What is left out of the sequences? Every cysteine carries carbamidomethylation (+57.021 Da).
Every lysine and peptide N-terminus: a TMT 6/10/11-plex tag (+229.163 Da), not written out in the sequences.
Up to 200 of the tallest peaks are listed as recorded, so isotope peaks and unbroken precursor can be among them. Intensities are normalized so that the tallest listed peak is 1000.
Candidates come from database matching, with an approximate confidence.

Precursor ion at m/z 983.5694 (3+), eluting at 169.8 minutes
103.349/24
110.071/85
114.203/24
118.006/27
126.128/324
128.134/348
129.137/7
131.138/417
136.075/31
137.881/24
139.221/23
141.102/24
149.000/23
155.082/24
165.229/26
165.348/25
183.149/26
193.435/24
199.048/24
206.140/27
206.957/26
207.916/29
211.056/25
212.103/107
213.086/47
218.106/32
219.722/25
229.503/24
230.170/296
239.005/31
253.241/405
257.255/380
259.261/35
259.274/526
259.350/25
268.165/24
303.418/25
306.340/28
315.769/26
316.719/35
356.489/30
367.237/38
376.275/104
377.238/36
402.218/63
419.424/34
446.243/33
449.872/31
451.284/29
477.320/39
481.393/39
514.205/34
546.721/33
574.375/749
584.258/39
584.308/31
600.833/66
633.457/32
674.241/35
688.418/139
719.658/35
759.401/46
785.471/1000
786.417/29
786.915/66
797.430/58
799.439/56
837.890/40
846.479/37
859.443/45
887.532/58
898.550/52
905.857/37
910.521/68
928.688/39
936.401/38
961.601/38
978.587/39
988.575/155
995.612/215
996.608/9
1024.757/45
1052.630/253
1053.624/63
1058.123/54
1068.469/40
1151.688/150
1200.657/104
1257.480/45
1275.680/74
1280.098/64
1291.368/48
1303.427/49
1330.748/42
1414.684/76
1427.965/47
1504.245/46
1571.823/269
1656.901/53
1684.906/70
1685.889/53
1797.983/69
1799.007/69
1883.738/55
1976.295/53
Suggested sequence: GDKQTPDIEEIIVGPLPNPTK
Confidence in the match: confident
Modified residues: only the fixed ones
Share of listed intensity explained: 56%
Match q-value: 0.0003
Protein match: Amine oxidase (MGAL_10B022250, A0A8B6CEB9)
Position in protein: 141-161
Observed mass: 2947.686 Da
Residues whose order the peaks leave open: G1-D2, K3-Q4, P6-D7, I8-E10
Assignments: 126.128 [reporter ion], 128.134 [reporter ion], 129.137 [reporter ion], 131.138 [reporter ion], 155.082 [GP internal], 212.103 [PN internal], 213.086 [PD internal], 230.170 [cleaved tag], 268.165 [GPL internal], 376.275 [y1], 402.218 [b2], 477.320 [y2], 574.375 [y3], 584.258 [PDIEE internal], 600.833 [b7++], 688.418 [y4], 785.471 [y5], 786.417 [b10++], 887.532 [b4], 898.550 [y6], 978.587 [y7-NH3], 988.575 [b5], 995.612 [y7], 996.608 [y7 13C], 1052.630 [y8], 1151.688 [y9], 1200.657 [b7], 1571.823 [b10], 1684.906 [b11], 1797.983 [b12]

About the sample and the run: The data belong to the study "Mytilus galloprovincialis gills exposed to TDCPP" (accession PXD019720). The biological source of the sample is Mytilus galloprovincialis. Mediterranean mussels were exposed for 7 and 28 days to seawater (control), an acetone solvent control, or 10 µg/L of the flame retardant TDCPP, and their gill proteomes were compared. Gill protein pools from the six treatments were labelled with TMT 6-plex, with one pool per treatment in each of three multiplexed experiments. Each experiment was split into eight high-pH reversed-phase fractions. The protease used was trypsin. Run on LTQ Orbitrap Elite.